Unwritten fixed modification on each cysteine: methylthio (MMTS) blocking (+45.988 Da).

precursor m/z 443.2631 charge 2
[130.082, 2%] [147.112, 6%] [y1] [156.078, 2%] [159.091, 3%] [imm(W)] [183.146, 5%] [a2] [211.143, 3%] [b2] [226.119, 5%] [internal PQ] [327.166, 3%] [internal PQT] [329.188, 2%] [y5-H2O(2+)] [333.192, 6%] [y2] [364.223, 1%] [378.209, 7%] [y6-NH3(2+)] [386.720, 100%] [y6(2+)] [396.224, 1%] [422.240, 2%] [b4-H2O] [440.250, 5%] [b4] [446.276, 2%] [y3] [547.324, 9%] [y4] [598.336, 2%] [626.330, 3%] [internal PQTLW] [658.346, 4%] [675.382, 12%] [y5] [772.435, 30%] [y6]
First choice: LPQTLWK
Estimated probability: 99%
Chemical formula: C43H68N10O10 | Monoisotopic mass: 884.5120 Da | Mass error: -0.4 ppm | Explained intensity: 95% | Backbone bonds with an ion: 6 of 6 | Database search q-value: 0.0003 | Precursor neutral mass: 884.512 Da

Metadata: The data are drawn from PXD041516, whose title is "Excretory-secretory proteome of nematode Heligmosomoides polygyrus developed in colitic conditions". The sample was sourced from Heligmosomoides polygyrus bakeri. Conditions of this sample: material: excretory-secretory products; time: L4 stage (6 days post infection). The proteins had been digested by trypsin. Acquisition was done on LTQ Orbitrap Elite.